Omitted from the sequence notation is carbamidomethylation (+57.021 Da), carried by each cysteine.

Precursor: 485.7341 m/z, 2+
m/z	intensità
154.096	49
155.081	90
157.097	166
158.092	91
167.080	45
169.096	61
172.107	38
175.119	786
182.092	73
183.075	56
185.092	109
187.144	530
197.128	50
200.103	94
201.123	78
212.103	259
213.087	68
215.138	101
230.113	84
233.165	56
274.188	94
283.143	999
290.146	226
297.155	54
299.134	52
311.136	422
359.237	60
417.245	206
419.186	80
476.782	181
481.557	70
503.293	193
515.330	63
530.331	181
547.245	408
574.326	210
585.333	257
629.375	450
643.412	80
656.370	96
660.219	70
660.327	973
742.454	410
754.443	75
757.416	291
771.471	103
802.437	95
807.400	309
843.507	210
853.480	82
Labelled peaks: y1 (175.119), y2 (290.146), y3 (419.186), y4 (547.245), y5 (660.327), y6 (807.400), b2 (311.136), y1-NH3 (158.092), a2 (283.143)
ID: YFLQEDR
Confidence: 0.99
Also possible: -
Modifications: none | Precursor mass error: -2.0 ppm | Intensity explained: 43% | Backbone bonds with an ion: 6 of 6 | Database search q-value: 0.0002 | From protein: Metalloprotease TldD (PA4474, Q9HVU7) | Organism: Pseudomonas aeruginosa | Order not fixed by the main ion series: none

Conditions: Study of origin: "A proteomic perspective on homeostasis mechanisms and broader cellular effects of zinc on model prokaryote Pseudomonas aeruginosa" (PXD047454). Sampled organism(s): Pseudomonas aeruginosa PAO1. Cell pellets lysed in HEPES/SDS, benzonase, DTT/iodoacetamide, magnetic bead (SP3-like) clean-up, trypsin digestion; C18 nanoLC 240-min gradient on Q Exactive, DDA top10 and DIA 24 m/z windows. Sample conditions: material: cells; medium: M9 minimal medium; time: 16 h (mid-log phase). Peptides were generated by digestion with trypsin. The instrument used was Q Exactive.